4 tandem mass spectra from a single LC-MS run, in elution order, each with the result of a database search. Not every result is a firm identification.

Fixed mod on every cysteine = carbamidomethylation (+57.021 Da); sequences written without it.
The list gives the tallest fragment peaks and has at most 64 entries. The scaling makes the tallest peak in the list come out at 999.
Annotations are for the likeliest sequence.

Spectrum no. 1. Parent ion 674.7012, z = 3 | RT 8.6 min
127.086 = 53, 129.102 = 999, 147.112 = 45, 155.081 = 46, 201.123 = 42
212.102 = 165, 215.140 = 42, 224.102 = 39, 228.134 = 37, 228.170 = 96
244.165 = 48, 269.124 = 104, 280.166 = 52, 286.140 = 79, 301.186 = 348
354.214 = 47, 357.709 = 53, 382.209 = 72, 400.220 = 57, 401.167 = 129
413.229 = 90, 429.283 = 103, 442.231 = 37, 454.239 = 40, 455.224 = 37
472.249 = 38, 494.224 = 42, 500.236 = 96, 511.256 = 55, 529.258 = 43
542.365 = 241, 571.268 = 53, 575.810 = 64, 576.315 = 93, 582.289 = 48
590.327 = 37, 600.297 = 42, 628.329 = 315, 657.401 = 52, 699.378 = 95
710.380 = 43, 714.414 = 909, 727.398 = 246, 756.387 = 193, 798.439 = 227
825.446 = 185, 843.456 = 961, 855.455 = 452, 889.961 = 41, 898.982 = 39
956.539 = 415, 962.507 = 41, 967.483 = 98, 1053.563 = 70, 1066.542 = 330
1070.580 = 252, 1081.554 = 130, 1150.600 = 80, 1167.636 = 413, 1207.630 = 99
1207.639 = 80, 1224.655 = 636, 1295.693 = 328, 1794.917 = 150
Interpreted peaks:
147.11,y1
244.17,y2
301.19,y3
429.28,y4
542.37,y5
714.41,y7
357.71,y7²⁺
843.46,y8
956.54,y9
1070.58,y10
1167.64,y11
1224.66,y12
1295.69,y13
1794.92,y18
228.17,b2
400.22,b4
628.33,b6
727.40,b7
798.44,b8
855.46,b9
1066.54,b11
590.33,b12²⁺
889.96,b18²⁺
129.10,y1-H2O
825.45,y8-H2O
413.23,y8-H2O²⁺
1053.56,y10-NH3
1150.60,y11-NH3
575.81,y11-NH3²⁺
1207.63,y12-NH3
382.21,b4-H2O
127.09,int. GP-CO
155.08,int. GP
212.10,int. PN
228.13,int. NL
269.12,int. GPN
286.14,int. GDL
401.17,int. GDLD
Likeliest peptide: VKGDLDVAGPNLEGDLKGPK
Confidence: very strong
Mods: none; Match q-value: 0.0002; Measured neutral mass: 2021.082 Da

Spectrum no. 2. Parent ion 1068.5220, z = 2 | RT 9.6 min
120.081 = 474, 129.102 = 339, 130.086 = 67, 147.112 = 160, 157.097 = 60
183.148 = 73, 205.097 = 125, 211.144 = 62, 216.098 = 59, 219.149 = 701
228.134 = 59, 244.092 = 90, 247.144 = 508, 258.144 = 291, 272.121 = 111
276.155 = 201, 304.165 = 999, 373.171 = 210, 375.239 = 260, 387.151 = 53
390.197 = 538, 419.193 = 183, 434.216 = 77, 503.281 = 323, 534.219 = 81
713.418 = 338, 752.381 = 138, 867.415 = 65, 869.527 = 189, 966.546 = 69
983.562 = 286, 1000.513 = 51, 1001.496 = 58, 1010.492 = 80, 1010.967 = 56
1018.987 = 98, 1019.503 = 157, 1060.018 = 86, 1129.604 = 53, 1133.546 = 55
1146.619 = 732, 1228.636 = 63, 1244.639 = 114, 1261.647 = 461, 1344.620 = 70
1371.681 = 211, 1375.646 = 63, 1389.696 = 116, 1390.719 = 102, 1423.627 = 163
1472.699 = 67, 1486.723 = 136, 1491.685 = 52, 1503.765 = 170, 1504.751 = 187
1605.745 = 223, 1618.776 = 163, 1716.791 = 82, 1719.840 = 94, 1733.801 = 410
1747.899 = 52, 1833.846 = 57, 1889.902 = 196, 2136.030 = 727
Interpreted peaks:
147.11,y1
276.16,y2
390.20,y3
503.28,y4
713.42,y6
869.53,y7
983.56,y8
1146.62,y9
1261.65,y10
1389.70,y11
1503.77,y12
752.38,y12²⁺
1618.78,y13
1733.80,y14
867.42,y14²⁺
1889.90,y16
1018.99,y17²⁺
247.14,b2
304.17,b3
1423.63,b12
129.10,y1-H2O
130.09,y1-NH3
258.14,y2-H2O
373.17,y3-NH3
966.55,y8-NH3
1129.60,y9-NH3
1244.64,y10-NH3
1371.68,y11-H2O
1486.72,y12-NH3
1716.79,y14-NH3
219.15,a2
1060.02,precursor-NH3²⁺
2136.03,precursor
157.10,int. GV
183.15,int. PI-CO
205.10,int. FG
211.14,int. PI
216.10,int. QD-CO
228.13,int. IN
244.09,int. QD
387.15,int. GVDD
419.19,int. FGVD
434.22,int. YNR
120.08,Imm-F
Likeliest peptide: VFGVDDNQDYNRPIINEK
Confidence: very strong
Mods: none; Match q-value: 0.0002; Measured neutral mass: 2135.029 Da

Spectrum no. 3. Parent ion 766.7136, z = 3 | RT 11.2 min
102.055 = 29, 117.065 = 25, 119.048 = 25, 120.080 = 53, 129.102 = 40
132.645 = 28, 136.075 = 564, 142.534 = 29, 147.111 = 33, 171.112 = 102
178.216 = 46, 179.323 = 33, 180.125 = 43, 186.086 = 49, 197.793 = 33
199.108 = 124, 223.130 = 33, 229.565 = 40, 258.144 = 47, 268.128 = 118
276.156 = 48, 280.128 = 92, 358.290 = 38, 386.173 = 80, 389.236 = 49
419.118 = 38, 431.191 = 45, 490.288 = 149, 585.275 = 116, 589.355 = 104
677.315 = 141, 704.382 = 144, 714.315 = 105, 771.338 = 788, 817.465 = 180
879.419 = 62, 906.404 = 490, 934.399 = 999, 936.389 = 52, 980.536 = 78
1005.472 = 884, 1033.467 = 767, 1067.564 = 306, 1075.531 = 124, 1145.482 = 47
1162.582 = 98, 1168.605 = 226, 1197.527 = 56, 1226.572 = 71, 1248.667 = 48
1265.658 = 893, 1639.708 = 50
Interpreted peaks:
147.11,y1
276.16,y2
389.24,y3
490.29,y4
589.36,y5
704.38,y6
817.47,y7
980.54,y8
1067.56,y9
1168.61,y10
1265.66,y11
585.28,b5
714.32,b6
771.34,b7
386.17,b7²⁺
934.40,b8
1033.47,b9
129.10,y1-H2O
258.14,y2-H2O
906.40,a8
1005.47,a9
171.11,int. PT-CO
199.11,int. PT
677.32,int. PTSYID
102.06,Imm-E
136.08,Imm-Y
Likeliest peptide: RQNGEEGYVPTSYIDVTLEK
Confidence: very strong
Mods: none; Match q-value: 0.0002; Measured neutral mass: 2297.119 Da

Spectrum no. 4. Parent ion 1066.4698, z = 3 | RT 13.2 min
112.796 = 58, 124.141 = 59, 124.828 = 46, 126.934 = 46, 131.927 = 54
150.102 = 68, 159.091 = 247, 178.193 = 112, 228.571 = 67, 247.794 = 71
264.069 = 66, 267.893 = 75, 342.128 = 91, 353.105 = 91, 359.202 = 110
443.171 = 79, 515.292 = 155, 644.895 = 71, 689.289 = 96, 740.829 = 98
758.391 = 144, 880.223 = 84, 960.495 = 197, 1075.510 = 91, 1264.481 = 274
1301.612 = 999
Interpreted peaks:
359.20,y3
515.29,y5
758.39,y7
960.50,y9
1075.51,y10
1301.61,y12
689.29,b6-NH3
1264.48,b11-H2O
342.13,int. DPE
159.09,Imm-W
Likeliest peptide: QEVPHDGPM[Oxidation]CDLLWSDPEDTTGWGVSPR
Confidence: weak
Measured neutral mass: 3196.388 Da

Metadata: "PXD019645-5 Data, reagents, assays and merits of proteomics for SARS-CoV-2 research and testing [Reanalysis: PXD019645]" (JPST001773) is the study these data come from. Deep-scale proteomes of cell line models used in SARS-CoV-2 research (Calu-3, Caco-2, ACE2-transfected A549, Vero E6) and proteome changes upon viral infection of Vero E6 cells, reanalysed here. Protease: trypsin. Which instrument? Orbitrap Fusion Lumos.